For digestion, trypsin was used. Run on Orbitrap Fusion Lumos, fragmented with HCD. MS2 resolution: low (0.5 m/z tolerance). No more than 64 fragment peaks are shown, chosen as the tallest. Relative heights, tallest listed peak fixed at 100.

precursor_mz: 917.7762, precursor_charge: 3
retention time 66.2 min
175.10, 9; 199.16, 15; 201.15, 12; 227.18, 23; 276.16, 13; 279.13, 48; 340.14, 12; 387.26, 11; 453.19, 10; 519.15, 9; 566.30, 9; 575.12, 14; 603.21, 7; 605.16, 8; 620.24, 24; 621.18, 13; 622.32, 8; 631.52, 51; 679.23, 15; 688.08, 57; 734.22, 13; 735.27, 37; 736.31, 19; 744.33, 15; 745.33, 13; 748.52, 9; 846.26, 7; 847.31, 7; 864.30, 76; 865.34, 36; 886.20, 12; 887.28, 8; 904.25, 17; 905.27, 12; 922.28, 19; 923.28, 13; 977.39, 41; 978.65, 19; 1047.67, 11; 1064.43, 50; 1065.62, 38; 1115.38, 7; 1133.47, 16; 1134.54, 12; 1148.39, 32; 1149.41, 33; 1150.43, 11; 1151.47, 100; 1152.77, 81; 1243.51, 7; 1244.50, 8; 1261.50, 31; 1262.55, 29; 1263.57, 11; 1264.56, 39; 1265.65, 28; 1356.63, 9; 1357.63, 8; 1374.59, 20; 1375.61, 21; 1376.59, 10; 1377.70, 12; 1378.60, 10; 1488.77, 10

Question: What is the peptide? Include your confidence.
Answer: ISGESMESTPELLLISSLEDTNETR (near certain, 99%)

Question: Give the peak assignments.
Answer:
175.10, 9 y1; 199.16, 15 unknown; 201.15, 12 b2; 227.18, 23 unknown; 276.16, 13 y2; 279.13, 48 unknown; 340.14, 12 unknown; 387.26, 11 unknown; 453.19, 10 unknown; 519.15, 9 y4; 566.30, 9 unknown; 575.12, 14 unknown; 603.21, 7 y5-NH3; 605.16, 8 b6; 620.24, 24 y5; 621.18, 13 y5 M+1; 622.32, 8 unknown; 631.52, 51 b12(2+); 679.23, 15 unknown; 688.08, 57 b13(2+); 734.22, 13 b7; 735.27, 37 y6; 736.31, 19 y6 M+1; 744.33, 15 b14(2+); 745.33, 13 unknown; 748.52, 9 unknown; 846.26, 7 y7-H2O; 847.31, 7 unknown; 864.30, 76 y7; 865.34, 36 y7 M+1; 886.20, 12 unknown; 887.28, 8 unknown; 904.25, 17 b9-H2O; 905.27, 12 b9-H2O M+1; 922.28, 19 b9; 923.28, 13 b9 M+1; 977.39, 41 y8; 978.65, 19 unknown; 1047.67, 11 unknown; 1064.43, 50 y9; 1065.62, 38 y9 M+1; 1115.38, 7 unknown; 1133.47, 16 y10-H2O; 1134.54, 12 y10-H2O M+1; 1148.39, 32 b11; 1149.41, 33 unknown; 1150.43, 11 unknown; 1151.47, 100 y10; 1152.77, 81 unknown; 1243.51, 7 b12-H2O; 1244.50, 8 unknown; 1261.50, 31 b12; 1262.55, 29 b12 M+1; 1263.57, 11 unknown; 1264.56, 39 y11; 1265.65, 28 y11 M+1; 1356.63, 9 b13-H2O; 1357.63, 8 b13-H2O M+1; 1374.59, 20 b13; 1375.61, 21 b13 M+1; 1376.59, 10 unknown; 1377.70, 12 y12; 1378.60, 10 y12 M+1; 1488.77, 10 unknown

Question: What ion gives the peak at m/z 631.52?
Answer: m/z: 631.52 | Ion: b12(2+) | Description: the first 12 residues (ISGESMESTPEL), charge 2+

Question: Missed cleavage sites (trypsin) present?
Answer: None present.

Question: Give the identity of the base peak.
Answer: Ion y10 is the peak at m/z 1151.47: the last 10 residues (SSLEDTNETR), charge 1+.